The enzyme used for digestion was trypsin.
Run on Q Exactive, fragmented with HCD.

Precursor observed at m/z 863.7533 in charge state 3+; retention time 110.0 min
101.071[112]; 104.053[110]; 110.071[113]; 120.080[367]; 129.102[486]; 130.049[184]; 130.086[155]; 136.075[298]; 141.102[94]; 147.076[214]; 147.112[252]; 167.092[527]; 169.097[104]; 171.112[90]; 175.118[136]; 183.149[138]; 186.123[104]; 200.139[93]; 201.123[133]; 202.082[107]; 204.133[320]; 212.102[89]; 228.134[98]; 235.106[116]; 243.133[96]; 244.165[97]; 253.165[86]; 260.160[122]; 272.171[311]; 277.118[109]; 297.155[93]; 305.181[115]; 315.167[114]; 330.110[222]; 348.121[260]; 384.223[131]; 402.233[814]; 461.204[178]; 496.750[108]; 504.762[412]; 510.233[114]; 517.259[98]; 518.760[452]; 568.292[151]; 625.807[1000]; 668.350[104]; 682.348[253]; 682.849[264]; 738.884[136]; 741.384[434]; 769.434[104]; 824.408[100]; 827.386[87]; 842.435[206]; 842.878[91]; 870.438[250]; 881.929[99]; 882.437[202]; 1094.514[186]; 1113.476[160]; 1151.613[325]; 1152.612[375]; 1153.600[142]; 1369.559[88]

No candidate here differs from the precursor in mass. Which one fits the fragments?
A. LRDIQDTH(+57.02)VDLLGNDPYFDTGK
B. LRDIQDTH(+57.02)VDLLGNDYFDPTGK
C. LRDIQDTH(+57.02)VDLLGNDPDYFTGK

B

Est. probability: 90%
Fragment ions: 147.112 (y(1)) | 204.133 (y(2)) | 305.181 (y(3)) | 402.233 (y(4)) | 517.259 (y(5)) | 827.386 (y(7)) | 1113.476 (y(10)) | 741.384 (b(6)) | 842.435 (b(7)) | 518.760 (b(8)^2) | 568.292 (b(9)^2) | 625.807 (b(10)^2) | 682.348 (b(11)^2) | 738.884 (b(12)^2) | 881.929 (b(15)^2) | 1094.514 (b(18)^2) | 129.102 (y(1)-H2O) | 130.086 (y(1)-NH3) | 186.123 (y(2)-H2O) | 384.223 (y(4)-H2O) | 253.165 (b(2)-NH3) | 171.112 (internal LG) | 461.204 (internal FDPT) | 101.071 (Imm-Q) | 110.071 (Imm-H) | 120.080 (Imm-F) | 136.075 (Imm-Y) | 682.849 (b(11)^2+i) | 882.437 (b(15)^2+i)